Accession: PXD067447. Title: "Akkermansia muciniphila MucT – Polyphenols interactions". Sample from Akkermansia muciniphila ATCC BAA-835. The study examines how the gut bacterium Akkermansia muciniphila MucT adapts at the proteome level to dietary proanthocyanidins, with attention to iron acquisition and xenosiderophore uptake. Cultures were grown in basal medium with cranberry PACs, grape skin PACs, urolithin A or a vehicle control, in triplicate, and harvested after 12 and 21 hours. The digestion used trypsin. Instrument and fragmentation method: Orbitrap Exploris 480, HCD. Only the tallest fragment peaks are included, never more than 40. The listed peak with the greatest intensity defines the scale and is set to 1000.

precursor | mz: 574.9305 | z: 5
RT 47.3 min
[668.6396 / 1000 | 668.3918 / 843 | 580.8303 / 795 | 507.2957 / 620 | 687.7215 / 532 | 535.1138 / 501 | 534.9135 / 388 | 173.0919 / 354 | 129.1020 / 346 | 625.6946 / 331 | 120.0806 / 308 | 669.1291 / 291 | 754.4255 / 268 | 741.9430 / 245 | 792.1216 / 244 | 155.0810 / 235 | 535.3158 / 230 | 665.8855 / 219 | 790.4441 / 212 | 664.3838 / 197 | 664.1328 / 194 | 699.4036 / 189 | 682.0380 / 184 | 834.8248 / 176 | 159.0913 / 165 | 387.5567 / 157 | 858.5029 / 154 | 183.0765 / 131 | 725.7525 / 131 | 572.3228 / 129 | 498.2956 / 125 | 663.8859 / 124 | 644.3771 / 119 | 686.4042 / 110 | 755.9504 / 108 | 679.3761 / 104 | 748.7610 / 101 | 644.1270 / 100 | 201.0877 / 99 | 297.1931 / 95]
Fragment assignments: y9++ = 507.2957, y10++ +F = 580.8303, y10+++ = 387.5567, y12++ +GL = 665.8855, y16+++ = 625.6946, y17+++ +W = 687.7215, y19+++ +SL = 754.4255, y20+++ +L = 792.1216, y21+++ +K = 834.8248, y22+++ +A = 858.5029, y23^5 +P = 534.9135, b2 +EA = 201.0877, y1-H2O = 129.1020, y5-H2O = 572.3228, y9-H2O++ = 498.2956, b2-H2O = 183.0765, b7-H2O = 679.3761, b14-H2O++ = 790.4441, a2 = 173.0919, int PAK = 297.1931, imm(F) = 120.0806, imm(W) = 159.0913, y23^5 isotope = 535.1138, y23^5 2nd isotope = 535.3158
Suggested sequence: EAPAKLSLWQRFLGLFGIRPSKNNK
Confidence: probable, 90%
Modifications: none
Chemical formula: C133H212N38O33
Monoisotopic mass: 2869.6079 Da
Precursor error: +2.9 ppm
Bond coverage: 10 of 24
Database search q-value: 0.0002
Source protein: RNP-1 like RNA-binding protein (Amuc_0967, B2UQR4)
Observed mass: 2869.616 Da